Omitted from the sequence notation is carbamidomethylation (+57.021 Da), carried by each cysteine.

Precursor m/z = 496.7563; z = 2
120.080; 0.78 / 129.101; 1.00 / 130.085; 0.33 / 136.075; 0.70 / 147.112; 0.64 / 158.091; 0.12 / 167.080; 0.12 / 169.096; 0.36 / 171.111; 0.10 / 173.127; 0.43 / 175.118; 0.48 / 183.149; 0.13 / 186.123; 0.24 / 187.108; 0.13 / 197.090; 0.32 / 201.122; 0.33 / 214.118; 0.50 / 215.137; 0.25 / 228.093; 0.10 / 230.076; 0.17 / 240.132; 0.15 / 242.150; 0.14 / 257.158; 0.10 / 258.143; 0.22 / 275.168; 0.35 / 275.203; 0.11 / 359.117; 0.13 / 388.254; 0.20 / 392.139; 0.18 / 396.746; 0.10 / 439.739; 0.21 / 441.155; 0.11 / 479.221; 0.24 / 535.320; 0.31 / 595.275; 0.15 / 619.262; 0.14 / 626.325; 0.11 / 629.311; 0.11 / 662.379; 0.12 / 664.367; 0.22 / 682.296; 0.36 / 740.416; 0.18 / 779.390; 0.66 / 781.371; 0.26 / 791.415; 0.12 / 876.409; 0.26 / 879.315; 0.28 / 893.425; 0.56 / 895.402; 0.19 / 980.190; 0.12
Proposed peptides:
1. VNDEFLQK, 0.99
Cleavages seen: 7 of 7
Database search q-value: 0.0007
Organism: Caenorhabditis elegans
Stretches of unproven order: none
Fragment annotation:
| m/z | ion |
|---|---|
| 147.112 | y1 |
| 275.168 | y2 |
| 388.254 | y3 |
| 535.320 | y4 |
| 664.367 | y5 |
| 779.390 | y6 |
| 893.425 | y7 |
| 214.118 | b2 |
| 129.101 | y1-H2O |
| 130.085 | y1-NH3 |
| 257.158 | y2-H2O |
| 258.143 | y2-NH3 |
| 876.409 | y7-NH3 |
| 197.090 | b2-NH3 |
| 441.155 | b4-NH3 |
| 186.123 | a2 |
| 230.076 | ND internal |
| 242.150 | LQ internal |
| 359.117 | NDE internal |
| 120.080 | imm. F |

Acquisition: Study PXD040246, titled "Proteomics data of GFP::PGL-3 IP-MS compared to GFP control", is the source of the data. Sample origin: Caenorhabditis elegans. Conditions of this sample: material: embryos; treatment: heat stress (26 °C); extract: GFP-Trap immunoprecipitation. Enzyme used for proteolysis: trypsin. Acquisition: HCD on Orbitrap Exploris 480.